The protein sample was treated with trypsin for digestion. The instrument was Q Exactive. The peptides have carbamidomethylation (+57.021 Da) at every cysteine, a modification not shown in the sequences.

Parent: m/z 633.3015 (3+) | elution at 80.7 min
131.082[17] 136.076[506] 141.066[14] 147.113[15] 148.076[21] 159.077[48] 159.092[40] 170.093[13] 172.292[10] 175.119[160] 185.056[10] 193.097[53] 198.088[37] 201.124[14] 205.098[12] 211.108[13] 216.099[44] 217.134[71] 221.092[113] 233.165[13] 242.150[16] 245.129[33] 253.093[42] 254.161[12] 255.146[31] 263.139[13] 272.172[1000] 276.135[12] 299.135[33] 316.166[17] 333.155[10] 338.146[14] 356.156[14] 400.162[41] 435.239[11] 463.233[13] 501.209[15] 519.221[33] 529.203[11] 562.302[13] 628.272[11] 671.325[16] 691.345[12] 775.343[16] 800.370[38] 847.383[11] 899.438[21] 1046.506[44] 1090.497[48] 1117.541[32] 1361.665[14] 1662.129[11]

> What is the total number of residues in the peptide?
Its length is 17 residues.

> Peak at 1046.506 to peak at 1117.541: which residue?
Peak-to-peak difference 71.035; matches alanine (A), residue mass 71.037.

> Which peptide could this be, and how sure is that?
1) YGTGGTPFAFVEFHDPR (confident)

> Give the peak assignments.
int GT-CO 131.082, immonium Y 136.076, int GT-H2O 141.066, int GT 159.077, y_1 175.119, a_2 193.097, int GTG-H2O 198.088, int GTG 216.099, int PF-CO 217.134, b_2 221.092, int PF 245.129, int HD 253.093, y_2-H2O 254.161, y_2-NH3 255.146, y_2 272.172, int PFA 316.166, int FHD 400.162, int PFAF 463.233, b_6-H2O 519.221, int EFHD 529.203, int PFAFV 562.302, y_5 671.325, int PFAFVE 691.345, y_6 800.370, y_7 899.438, y_8 1046.506, y_9 1117.541, y_11 1361.665

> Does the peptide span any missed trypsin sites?
No, none.